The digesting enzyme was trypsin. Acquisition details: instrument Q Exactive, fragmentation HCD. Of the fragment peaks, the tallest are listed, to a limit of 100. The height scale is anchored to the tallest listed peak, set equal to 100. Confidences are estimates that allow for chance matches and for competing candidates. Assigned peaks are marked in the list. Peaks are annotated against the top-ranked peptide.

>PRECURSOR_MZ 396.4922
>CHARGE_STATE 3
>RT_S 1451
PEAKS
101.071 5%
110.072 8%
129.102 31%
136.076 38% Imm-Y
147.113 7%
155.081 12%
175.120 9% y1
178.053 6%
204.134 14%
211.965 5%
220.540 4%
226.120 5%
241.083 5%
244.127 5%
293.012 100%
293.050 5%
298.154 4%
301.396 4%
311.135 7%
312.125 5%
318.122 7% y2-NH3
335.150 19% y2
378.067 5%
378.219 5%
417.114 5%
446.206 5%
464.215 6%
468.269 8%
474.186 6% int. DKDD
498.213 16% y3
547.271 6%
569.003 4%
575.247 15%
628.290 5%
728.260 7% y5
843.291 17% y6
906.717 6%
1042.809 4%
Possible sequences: {"TDKDDDYC[Carbamidomethyl]R": "very high"}
Modified residues: carbamidomethylation on C8 | Elemental formula: C46H70N14O21S | Calculated monoisotopic mass: 1186.4561 Da | Backbone bonds with an ion: 5 of 8 | Precursor neutral mass: 1186.455 Da | Stretches of unproven order: T1-K3